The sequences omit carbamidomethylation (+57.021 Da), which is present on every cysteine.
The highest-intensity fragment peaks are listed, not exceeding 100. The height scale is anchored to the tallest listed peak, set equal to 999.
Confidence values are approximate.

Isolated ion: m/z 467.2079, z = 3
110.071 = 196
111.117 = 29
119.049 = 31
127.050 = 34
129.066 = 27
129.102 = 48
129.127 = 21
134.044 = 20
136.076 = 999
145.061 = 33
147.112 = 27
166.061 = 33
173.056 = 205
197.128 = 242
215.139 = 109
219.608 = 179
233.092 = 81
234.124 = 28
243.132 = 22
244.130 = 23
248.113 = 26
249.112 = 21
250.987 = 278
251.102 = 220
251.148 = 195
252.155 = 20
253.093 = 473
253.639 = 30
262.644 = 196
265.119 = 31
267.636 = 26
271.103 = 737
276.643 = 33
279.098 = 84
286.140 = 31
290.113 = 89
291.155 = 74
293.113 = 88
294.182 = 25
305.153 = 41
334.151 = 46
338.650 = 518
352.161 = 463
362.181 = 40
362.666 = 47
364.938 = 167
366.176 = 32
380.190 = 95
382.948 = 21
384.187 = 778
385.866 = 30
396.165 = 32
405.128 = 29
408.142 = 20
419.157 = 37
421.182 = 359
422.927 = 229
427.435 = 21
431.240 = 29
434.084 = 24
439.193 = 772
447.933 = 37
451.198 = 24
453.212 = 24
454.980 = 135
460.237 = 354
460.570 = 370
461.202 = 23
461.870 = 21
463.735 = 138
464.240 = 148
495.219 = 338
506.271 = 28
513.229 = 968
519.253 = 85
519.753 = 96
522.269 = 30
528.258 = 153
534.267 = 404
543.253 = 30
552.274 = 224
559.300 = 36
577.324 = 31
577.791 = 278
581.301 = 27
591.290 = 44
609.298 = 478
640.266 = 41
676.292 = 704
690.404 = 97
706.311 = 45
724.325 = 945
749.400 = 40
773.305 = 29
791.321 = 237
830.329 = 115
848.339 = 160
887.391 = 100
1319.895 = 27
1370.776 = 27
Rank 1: DHVSLGDYEIHD
Assignment confidence: firm
Next best: none close
Chemical formula: C60H86N16O23; Calculated mass: 1398.6052 Da; Precursor error: -2.4 ppm; Intensity explained: 73%; Source protein: Ubiquitin-like protein 5 (UBL5, Q9BZL1); Taxon: Homo sapiens
Peak identities:
110.071	immonium H
127.050	b2++
134.044	y1+
136.076	immonium Y
145.061	internal-GD-CO
173.056	internal-GD
215.139	internal-EI-CO
243.132	internal-EI
248.113	y4-H2O++
251.102	internal-DY-CO
251.148	internal-IH
253.093	b2+
265.119	internal-YE-CO
267.636	b5-H2O++
271.103	y2+
276.643	b5++
279.098	internal-DY
286.140	internal-LGD
293.113	internal-YE
305.153	b6++
334.151	b3-H2O+
338.650	y5++
352.161	b3+
362.181	internal-EIH-H2O
362.666	b7++
366.176	y3-H2O+
380.190	internal-EIH
384.187	y3+
396.165	y6++
408.142	internal-DYE
421.182	b4-H2O+
439.193	b4+
461.202	precursor-H2O+++
495.219	y4-H2O+
513.229	y4+
534.267	b5-H2O+
543.253	internal-YEIH
552.274	b5+
581.301	a6+
591.290	b6-H2O+
609.298	b6+
676.292	y5+
706.311	b7-H2O+
724.325	b7+
773.305	y6-H2O+
791.321	y6+
830.329	y7-H2O+
848.339	y7+
887.391	b8+

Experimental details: Sampled organism(s): Homo sapiens. How were the ions fragmented? By HCD.